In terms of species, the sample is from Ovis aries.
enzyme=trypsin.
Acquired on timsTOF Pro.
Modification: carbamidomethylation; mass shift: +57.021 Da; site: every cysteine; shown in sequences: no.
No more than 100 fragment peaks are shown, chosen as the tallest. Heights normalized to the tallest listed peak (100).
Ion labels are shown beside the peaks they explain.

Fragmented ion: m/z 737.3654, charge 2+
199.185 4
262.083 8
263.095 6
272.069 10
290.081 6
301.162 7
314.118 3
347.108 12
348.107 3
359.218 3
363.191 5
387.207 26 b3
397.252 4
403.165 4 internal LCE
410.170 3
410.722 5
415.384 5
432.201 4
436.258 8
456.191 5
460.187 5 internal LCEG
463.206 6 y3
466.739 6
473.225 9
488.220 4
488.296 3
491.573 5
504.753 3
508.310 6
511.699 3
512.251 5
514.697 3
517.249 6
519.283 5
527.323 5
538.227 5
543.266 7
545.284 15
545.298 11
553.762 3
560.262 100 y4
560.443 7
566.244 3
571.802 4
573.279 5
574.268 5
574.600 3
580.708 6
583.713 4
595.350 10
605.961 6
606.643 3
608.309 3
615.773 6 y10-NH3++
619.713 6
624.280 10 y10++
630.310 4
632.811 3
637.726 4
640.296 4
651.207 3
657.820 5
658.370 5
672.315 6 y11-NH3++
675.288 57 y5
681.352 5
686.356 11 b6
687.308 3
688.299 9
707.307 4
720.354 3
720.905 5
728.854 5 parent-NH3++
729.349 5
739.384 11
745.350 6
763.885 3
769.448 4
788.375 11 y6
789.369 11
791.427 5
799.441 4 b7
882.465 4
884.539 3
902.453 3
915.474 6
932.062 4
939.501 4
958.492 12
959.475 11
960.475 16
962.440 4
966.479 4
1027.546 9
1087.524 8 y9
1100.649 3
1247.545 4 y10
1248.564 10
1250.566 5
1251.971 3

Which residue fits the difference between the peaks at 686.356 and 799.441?
Here the gap is 113.085, a match for leucine or isoleucine (L/I) with its residue mass of 113.084.

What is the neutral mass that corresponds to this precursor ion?
The value is 1472.716 Da, the product of (m/z − 1.00728) and 2.

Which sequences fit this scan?
LLCEGLLDPQCR (confidence 0.99)

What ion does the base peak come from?
The identity of the m/z 560.262 peak is y4: the last 4 residues (PQCR), charge 1+.

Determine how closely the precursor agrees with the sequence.
The mass error is +3.2 ppm, as the calculated m/z is 737.3631.